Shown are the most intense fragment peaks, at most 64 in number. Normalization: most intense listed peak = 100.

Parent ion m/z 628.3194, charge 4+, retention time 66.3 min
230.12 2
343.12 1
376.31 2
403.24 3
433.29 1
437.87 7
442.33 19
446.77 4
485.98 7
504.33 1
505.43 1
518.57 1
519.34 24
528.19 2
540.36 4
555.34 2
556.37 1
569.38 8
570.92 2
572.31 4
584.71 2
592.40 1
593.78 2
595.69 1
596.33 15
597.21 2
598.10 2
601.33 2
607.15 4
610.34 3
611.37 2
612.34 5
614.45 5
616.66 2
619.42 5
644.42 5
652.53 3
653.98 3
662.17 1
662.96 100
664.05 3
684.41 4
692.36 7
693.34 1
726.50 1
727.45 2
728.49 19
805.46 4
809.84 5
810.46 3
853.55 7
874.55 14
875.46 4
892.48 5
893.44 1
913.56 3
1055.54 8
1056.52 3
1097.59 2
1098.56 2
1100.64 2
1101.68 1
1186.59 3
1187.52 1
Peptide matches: {"[TMT6plex]-YPSDISYMPSYHAHQQK[TMT6plex]": "very strong, 99%"}
Modified residues: a TMT 6/10/11-plex tag on the N-terminus and a TMT 6/10/11-plex tag on K17
Monoisotopic mass: 2509.2466 Da
Cleavages seen: 6 of 16
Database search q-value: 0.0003
Protein match: Friend leukemia integration 1 transcription factor (FLI1, Q01543)
Residues: 381-397
Species: Homo sapiens
Precursor neutral mass: 2509.248 Da
Annotated peaks:
230.12 2 ?
343.12 1 ?
376.31 2 y1
403.24 3 ?
433.29 1 ?
437.87 7 ?
442.33 19 y9+++
446.77 4 ?
485.98 7 ?
504.33 1 ?
505.43 1 ?
518.57 1 ?
519.34 24 b7-H2O++
528.19 2 ?
540.36 4 ?
555.34 2 ?
556.37 1 ?
569.38 8 ?
570.92 2 ?
572.31 4 ?
584.71 2 ?
592.40 1 ?
593.78 2 ?
595.69 1 ?
596.33 15 ?
597.21 2 ?
598.10 2 ?
601.33 2 ?
607.15 4 y13+++
610.34 3 ?
611.37 2 ?
612.34 5 ?
614.45 5 ?
616.66 2 ?
619.42 5 ?
644.42 5 ?
652.53 3 ?
653.98 3 y9-H2O++
662.17 1 ?
662.96 100 y9++
664.05 3 ?
684.41 4 ?
692.36 7 b4
693.34 1 b4 isotope
726.50 1 ?
727.45 2 ?
728.49 19 y10++
805.46 4 b5
809.84 5 y11++
810.46 3 ?
853.55 7 y12++
874.55 14 b6-H2O
875.46 4 b6-H2O isotope
892.48 5 b6
893.44 1 b6 isotope
913.56 3 ?
1055.54 8 b7
1056.52 3 b7 isotope
1097.59 2 ?
1098.56 2 ?
1100.64 2 ?
1101.68 1 ?
1186.59 3 b8
1187.52 1 b8 isotope

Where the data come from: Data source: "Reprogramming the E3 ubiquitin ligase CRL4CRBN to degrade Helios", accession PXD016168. This sample is of Homo sapiens origin. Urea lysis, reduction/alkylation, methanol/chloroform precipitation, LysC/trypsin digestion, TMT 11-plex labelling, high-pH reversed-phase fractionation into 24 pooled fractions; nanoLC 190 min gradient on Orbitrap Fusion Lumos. Sample conditions: run type: fraction series; strain: Jurkat; material: cells; health: T-cell acute lymphoblastic leukemia cell line; time: 4 hours; tmt channels: vehicle (DMSO) x3, ALV1 1 µM, ALV2 1 µM; fraction: 7. The protein sample was treated with trypsin for digestion. Instrument: Orbitrap Fusion Lumos; fragmentation: CID. MS2 resolution: low (0.5 m/z tolerance).